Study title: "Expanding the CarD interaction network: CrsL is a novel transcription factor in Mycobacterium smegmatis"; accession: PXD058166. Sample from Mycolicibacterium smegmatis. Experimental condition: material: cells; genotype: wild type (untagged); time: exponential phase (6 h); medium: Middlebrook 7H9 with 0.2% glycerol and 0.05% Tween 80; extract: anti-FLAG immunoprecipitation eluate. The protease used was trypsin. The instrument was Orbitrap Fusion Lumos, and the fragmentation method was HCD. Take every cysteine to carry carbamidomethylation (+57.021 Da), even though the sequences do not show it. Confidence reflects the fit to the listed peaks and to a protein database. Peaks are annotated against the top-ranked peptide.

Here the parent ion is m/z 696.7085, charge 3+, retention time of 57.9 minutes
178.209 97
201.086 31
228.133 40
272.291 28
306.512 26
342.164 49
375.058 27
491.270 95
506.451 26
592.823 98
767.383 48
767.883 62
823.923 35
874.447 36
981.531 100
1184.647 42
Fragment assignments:
| m/z | ion |
|---|---|
| 228.133 | b_3 |
| 592.823 | y_9++ |
| 767.383 | y_12++ |
| 767.883 | y_12++ M+1 |
| 823.923 | y_13++ |
| 874.447 | y_14++ |
| 1184.647 | y_9 |
Interpretation: GVALTLYADPLDRQLWEK, 0.90
PTMs: none
Mass error: -0.7 ppm
Explained intensity: 43%
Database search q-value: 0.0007
From protein: Uncharacterized protein (MSMEI_1229, I7F7Z3)
Species: Mycolicibacterium smegmatis
Neutral mass: 2087.104 Da
Residues the ladder does not order: G1-A3, Y7-D9, P10-K18